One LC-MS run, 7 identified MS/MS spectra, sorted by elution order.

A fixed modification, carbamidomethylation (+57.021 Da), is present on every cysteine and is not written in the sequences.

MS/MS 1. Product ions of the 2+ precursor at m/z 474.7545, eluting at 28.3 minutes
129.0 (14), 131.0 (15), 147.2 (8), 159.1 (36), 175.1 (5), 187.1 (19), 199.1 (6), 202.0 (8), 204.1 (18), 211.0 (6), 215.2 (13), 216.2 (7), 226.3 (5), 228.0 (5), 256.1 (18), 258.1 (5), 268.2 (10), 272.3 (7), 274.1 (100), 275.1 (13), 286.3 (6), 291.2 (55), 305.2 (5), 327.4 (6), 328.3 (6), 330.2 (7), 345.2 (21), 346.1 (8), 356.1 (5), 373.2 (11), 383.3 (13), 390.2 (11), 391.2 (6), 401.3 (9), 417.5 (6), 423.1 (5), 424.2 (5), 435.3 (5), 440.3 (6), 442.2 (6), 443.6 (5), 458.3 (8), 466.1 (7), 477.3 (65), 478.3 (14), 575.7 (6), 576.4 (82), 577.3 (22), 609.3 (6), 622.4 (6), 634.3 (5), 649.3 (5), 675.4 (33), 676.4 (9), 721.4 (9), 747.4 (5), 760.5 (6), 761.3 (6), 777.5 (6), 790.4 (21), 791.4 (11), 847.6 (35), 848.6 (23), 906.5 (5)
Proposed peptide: TGDVVSVSGK
Conf.: 99%
Also possible: none close
Calculated monoisotopic mass: 947.4924 Da | Error: +2.2 ppm | Backbone bonds with an ion: 9 of 9
Matched peaks: y1-18 129.0 | a2 131.0 | y1 147.2 | b2 159.1 | y2-17 187.1 | y2 204.1 | b3-18 256.1 | b3 274.1 | y3 291.2 | a4 345.2 | b4 373.2 | y4 390.2 | y5 477.3 | y5 M+1 478.3 | y6 576.4 | y6 M+1 577.3 | y7 675.4 | y7 M+1 676.4 | y8 790.4 | y8 M+1 791.4 | y9 847.6 | y9 M+1 848.6

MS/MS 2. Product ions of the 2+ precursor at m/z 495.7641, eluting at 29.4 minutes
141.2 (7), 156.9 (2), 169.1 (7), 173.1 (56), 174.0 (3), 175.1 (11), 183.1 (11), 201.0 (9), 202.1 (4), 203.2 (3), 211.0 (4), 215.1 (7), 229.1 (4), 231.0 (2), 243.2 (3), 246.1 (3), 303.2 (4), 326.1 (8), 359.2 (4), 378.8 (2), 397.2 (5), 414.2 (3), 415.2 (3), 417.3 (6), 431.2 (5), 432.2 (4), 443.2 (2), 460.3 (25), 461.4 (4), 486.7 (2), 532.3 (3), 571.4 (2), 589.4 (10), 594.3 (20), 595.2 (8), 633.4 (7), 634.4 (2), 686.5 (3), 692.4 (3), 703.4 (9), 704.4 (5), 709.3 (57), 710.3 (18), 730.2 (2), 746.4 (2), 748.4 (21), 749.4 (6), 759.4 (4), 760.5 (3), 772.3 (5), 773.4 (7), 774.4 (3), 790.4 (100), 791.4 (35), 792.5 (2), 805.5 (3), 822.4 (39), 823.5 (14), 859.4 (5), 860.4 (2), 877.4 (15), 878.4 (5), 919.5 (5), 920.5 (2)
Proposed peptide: SISNETLAR
Conf.: 95%
Also possible: none close
Calculated monoisotopic mass: 989.5142 Da | Error: -0.5 ppm | Backbone bonds with an ion: 7 of 8
Matched peaks: a2 173.1 | y1 175.1 | b2-18 183.1 | b2 201.0 | y2 246.1 | y3 359.2 | y4 460.3 | y4 M+1 461.4 | y5-18 571.4 | y5 589.4 | y6 703.4 | y6 M+1 704.4 | y7-18 772.3 | y7-17 773.4 | y7-17 M+1 774.4 | y7 790.4 | y7 M+1 791.4

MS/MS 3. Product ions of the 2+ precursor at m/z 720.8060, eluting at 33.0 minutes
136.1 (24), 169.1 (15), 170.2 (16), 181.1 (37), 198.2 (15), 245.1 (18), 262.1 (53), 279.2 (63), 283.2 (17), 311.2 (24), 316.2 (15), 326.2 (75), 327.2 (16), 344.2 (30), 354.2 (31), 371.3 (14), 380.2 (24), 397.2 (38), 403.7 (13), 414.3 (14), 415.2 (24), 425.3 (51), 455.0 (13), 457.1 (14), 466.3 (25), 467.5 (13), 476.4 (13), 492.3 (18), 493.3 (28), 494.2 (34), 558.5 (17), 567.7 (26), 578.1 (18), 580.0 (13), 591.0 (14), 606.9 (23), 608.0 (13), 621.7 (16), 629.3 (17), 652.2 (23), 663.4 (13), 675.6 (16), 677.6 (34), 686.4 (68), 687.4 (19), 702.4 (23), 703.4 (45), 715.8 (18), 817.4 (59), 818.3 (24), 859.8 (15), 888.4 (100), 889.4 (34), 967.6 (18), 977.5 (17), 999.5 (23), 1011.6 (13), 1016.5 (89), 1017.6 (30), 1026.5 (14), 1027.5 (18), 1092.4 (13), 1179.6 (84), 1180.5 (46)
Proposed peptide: NM(ox)YQAMGYYQR
Conf.: 99%
Also possible: none close
Calculated monoisotopic mass: 1439.5962 Da | Error: +0.9 ppm | Backbone bonds with an ion: 7 of 10
Matched peaks: Imm-Y 136.1 | b2-17 245.1 | b2 262.1 | a3 397.2 | b3 425.3 | y3 466.3 | y4 629.3 | y5 686.4 | y5 M+1 687.4 | y6 817.4 | y6 M+1 818.3 | y7 888.4 | y7 M+1 889.4 | y8-17 999.5 | y8 1016.5 | y8 M+1 1017.6 | y9 1179.6 | y9 M+1 1180.5

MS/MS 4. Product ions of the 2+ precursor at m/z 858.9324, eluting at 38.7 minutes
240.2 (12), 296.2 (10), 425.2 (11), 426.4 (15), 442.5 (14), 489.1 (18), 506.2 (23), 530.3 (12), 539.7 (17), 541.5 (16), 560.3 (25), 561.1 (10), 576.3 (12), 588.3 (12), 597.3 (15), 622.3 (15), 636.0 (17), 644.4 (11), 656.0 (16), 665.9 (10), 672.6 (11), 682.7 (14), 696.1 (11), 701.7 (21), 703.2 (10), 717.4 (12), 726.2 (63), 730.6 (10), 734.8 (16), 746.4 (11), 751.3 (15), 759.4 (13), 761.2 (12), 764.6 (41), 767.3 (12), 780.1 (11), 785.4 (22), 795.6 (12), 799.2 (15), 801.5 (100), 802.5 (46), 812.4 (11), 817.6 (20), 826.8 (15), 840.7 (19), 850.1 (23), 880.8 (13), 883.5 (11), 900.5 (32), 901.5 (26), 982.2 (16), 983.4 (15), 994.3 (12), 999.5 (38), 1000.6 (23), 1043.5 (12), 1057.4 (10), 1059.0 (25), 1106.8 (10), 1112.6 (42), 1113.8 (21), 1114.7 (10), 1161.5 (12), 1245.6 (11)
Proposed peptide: QDDM(ox)VLVVPQGSSAVR
Conf.: 90%
Also possible: none close
Calculated monoisotopic mass: 1715.8512 Da | Error: -0.6 ppm | Backbone bonds with an ion: 6 of 15
Matched peaks: b4-17 489.1 | b4 506.2 | y6 576.3 | y8 801.5 | y8 M+1 802.5 | precursor-18^2 850.1 | y9-17 883.5 | y9 900.5 | y10 999.5 | y10 M+1 1000.6 | y11 1112.6 | y11 M+1 1113.8

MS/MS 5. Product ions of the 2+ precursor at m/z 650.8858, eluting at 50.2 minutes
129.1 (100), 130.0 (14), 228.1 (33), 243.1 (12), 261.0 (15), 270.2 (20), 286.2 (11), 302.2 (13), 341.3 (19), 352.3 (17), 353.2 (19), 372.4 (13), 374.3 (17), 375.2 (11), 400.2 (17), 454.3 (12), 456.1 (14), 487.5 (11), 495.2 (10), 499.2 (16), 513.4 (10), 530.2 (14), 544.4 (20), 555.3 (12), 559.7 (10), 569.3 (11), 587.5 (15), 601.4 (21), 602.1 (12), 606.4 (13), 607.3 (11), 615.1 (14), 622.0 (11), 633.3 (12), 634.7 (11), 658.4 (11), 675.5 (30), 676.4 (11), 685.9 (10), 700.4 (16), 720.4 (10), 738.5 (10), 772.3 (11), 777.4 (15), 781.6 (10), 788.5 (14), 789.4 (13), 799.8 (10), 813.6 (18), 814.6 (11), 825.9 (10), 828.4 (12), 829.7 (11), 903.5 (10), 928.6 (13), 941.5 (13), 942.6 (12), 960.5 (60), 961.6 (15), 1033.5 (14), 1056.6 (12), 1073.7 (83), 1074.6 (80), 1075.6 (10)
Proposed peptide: VKLGDIMGLLNK
Conf.: 99%
Also possible: none close
Calculated monoisotopic mass: 1299.7584 Da | Error: -1.1 ppm | Backbone bonds with an ion: 8 of 11
Matched peaks: y1-18 129.1 | b2 228.1 | b3 341.3 | y3 374.3 | b5-18 495.2 | b5 513.4 | y5 544.4 | y11^2 601.4 | y6-17 658.4 | y6 675.5 | y6 M+1 676.4 | y7 788.5 | y8 903.5 | y9 960.5 | y9 M+1 961.6 | y10-17 1056.6 | y10 1073.7

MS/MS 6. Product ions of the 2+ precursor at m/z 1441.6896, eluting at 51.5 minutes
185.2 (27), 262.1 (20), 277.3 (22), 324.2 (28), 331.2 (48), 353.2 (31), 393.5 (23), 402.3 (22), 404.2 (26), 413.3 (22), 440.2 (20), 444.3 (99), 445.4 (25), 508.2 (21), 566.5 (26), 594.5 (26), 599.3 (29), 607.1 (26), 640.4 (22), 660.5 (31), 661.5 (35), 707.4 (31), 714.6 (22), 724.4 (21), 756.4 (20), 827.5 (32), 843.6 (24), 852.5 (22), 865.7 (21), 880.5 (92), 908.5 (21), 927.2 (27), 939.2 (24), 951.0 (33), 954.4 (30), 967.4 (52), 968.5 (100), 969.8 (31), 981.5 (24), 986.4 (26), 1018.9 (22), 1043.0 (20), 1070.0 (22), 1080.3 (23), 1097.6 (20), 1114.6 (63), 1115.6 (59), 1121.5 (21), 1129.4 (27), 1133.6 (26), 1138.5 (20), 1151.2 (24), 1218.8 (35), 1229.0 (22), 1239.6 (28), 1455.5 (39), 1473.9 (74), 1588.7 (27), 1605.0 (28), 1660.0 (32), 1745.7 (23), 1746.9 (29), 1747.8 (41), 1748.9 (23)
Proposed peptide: VIYCTSLNWSADGSTLFSGYTDGVIR
Conf.: 90%
Also possible: none close
Calculated monoisotopic mass: 2881.3593 Da | Error: +1.9 ppm | Backbone bonds with an ion: 7 of 25
Matched peaks: a2 185.2 | y4 444.3 | y4 M+1 445.4 | a4 508.2 | y6 660.5 | b6 724.4 | y8 880.5 | y9 967.4 | y20^2 1080.3 | y10-17 1097.6 | y10 1114.6 | y17 1745.7

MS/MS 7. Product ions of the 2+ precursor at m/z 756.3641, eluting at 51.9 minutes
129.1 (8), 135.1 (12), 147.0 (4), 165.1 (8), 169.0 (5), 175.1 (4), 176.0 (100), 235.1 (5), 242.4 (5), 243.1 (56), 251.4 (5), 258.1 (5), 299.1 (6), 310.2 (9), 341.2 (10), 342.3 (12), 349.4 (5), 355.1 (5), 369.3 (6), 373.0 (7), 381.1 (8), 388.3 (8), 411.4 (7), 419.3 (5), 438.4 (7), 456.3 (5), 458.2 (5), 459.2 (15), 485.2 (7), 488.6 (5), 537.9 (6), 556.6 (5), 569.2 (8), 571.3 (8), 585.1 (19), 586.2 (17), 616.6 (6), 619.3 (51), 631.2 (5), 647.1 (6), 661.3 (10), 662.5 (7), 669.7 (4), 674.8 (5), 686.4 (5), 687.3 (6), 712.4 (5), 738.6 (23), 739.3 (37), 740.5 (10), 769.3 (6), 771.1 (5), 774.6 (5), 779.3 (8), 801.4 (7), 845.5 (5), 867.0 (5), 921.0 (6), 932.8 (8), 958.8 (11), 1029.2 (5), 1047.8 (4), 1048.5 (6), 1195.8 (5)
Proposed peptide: EGMFDSALSWLQK
Conf.: 90%
Also possible: none close
Calculated monoisotopic mass: 1510.7126 Da | Error: +0.7 ppm | Backbone bonds with an ion: 6 of 12
Matched peaks: y1-18 129.1 | y3 388.3 | y4-18 556.6 | y5 661.3 | b7 738.6 | y6 774.6 | y7 845.5 | y8 932.8 | y9 1047.8

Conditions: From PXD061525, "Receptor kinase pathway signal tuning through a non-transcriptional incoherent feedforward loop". Source organism: Arabidopsis thaliana. Anti-GFP immunoprecipitation of MAKR5-GFP, SDS-PAGE, in-gel trypsin digestion (5 lane slices for shotgun, or MAKR5 band for phospho analysis); nano-LC C18 on an Orbitrap Fusion, DDA top speed, HCD, ion-trap MS2. Recorded for this sample: treatment: CLE45 peptide; material: roots; dose: 20 nM; time: 3 h treatment; extract: anti-GFP immunoprecipitate, gel lane 15-250 kDa. Protein digestion was performed with trypsin. Spectra from Orbitrap Fusion. Fragment tolerance: 0.5 m/z.